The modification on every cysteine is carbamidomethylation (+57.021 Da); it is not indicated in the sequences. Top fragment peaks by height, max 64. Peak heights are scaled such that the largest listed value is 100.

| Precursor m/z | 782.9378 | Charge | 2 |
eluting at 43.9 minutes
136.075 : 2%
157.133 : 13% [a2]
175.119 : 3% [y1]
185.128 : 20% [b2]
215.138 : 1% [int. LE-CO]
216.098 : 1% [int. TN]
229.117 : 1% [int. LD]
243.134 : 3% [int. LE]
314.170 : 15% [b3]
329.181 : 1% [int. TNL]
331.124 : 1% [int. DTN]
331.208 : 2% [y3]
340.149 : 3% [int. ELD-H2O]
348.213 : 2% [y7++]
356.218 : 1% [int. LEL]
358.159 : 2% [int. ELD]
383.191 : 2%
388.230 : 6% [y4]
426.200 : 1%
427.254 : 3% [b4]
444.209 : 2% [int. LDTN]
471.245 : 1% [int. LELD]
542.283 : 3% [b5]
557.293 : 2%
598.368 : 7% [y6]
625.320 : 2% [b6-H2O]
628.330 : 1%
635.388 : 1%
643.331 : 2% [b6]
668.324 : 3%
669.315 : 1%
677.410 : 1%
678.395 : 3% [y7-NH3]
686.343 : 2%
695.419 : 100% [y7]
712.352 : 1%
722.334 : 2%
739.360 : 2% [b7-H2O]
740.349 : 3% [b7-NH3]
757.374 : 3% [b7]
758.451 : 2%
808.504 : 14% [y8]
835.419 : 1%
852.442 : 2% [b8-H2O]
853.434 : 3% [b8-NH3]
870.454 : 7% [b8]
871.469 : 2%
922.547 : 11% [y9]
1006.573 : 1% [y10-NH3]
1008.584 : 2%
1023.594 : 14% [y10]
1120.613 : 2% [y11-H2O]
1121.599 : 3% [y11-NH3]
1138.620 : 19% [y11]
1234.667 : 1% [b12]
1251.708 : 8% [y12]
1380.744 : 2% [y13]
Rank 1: ALELDTNLPPLGGVR (99%)
Elemental formula: C69H117N19O22
Calculated monoisotopic mass: 1563.8621 Da
Backbone bonds with an ion: 11 of 14
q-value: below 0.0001
Source protein: Peroxiredoxin-5 (NEZAVI_LOCUS15772, A0A9P0HV44)
Measured neutral mass: 1563.861 Da
Order taken from the database: A1-L2, P10-L11, G13-V14

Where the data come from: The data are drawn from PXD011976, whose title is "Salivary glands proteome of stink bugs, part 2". The sample was sourced from Nezara viridula. The sample: material: salivary glands; sex and stage: mature female; extract: soluble protein extract, trypsin digest. Proteins were cut into peptides with trypsin. These spectra were measured on Q Exactive Plus.